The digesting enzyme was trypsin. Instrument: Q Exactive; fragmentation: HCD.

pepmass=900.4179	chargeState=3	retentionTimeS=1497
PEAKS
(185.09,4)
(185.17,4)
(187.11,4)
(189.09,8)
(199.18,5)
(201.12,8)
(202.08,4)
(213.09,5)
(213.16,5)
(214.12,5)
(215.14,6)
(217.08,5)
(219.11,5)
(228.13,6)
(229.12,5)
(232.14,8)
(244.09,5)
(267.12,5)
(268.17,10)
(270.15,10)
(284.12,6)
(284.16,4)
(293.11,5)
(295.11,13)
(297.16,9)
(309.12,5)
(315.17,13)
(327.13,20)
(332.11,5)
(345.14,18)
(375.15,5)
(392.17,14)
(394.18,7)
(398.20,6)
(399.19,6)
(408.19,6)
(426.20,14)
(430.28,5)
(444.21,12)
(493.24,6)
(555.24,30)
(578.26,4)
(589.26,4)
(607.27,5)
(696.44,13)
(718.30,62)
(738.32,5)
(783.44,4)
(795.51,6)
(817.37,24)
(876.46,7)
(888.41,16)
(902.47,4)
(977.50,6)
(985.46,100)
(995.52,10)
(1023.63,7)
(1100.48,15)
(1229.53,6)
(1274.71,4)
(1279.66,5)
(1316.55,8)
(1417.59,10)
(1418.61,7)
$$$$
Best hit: SSSTVYMVLNSLTSEDPAVYYC[Carbamidomethyl]GR, 90%
Chemical formula: C116H179N29O41S2
Error: +2.4 ppm
Matched intensity: 71%
Cleavages seen: 10 of 23
Peak assignments:
* 985.46 = y8
* 718.30 = y5
* 555.24 = y4
* 817.37 = y6
* 345.14 = b4-18
* 888.41 = y7
* 1100.48 = y9
* 392.17 = y3
* 315.17 = LNS internal
* 295.11 = YM internal
* 444.21 = b5-18
* 268.17 = PAV internal
* 297.16 = LNS-18 internal
* 232.14 = y2
* 1316.55 = y11
* 201.12 = TV internal
* 189.09 = ST internal
* 394.18 = VYM internal
* 284.12 = DPA internal
* 493.24 = y8(2+)
* 1229.53 = y10
* 215.14 = LT internal
* 228.13 = LN internal
* 332.11 = SED internal
* 244.09 = b3-18
* 213.09 = DP internal
* 217.08 = SE internal
* 375.15 = y3-17
* 738.32 = b7-18
* 607.27 = b6-18
* 213.16 = VL internal
* 267.12 = YM-28 internal
* 202.08 = NS internal
* 185.09 = DP-28 internal
* 185.17 = VL-28 internal